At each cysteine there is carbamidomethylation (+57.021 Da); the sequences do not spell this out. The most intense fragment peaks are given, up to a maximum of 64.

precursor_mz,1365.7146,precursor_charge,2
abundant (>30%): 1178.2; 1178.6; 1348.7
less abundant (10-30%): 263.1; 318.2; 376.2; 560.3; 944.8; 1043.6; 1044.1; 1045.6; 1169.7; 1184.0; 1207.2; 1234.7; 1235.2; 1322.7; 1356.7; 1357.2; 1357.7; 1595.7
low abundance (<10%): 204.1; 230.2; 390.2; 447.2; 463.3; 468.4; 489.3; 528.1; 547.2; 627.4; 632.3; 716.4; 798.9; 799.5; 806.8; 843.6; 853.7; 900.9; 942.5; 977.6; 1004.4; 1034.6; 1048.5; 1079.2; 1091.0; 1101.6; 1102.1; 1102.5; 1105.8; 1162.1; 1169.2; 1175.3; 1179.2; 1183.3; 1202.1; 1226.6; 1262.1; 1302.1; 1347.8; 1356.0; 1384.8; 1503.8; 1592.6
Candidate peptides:
#1 YVIPGDVVTTGPFRPEQNTVLEGNK: near certain
Mods: none | Chemical formula: C122H192N32O39 | Error: +4.5 ppm | Cleavages seen: 10 of 24 | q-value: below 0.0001 | Species: Nitrosopumilus maritimus | Stretches of unproven order: Y1-V2, P4-D6, P12-F13, R14-V20, G23-K25
Peak assignments:
m/z 318.2: y(3) +GNK
m/z 447.2: y(4) +E
m/z 560.3: y(5) +L
m/z 1384.8: y(12)
m/z 1043.6: y(19)(2+)
m/z 1178.2: y(22)(2+) +PGD
m/z 1234.7: y(23)(2+) +I
m/z 263.1: b(2) +YV
m/z 376.2: b(3) +I
m/z 843.6: b(8)
m/z 1045.6: b(10) +TT
m/z 1102.5: b(11) +G
m/z 1207.2: b(22)(2+)
m/z 627.4: b(6)-18
m/z 716.4: a(7)
m/z 944.8: y(17)(2+) or b(9)
m/z 1356.7: parent-18(2+)

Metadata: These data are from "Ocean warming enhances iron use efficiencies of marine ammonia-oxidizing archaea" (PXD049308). The sample was taken from Nitrosopumilus maritimus SCM1. Proteins were proteolysed with trypsin. Recorded on Orbitrap Fusion. Fragment masses are of low resolution, good to about 0.5 m/z.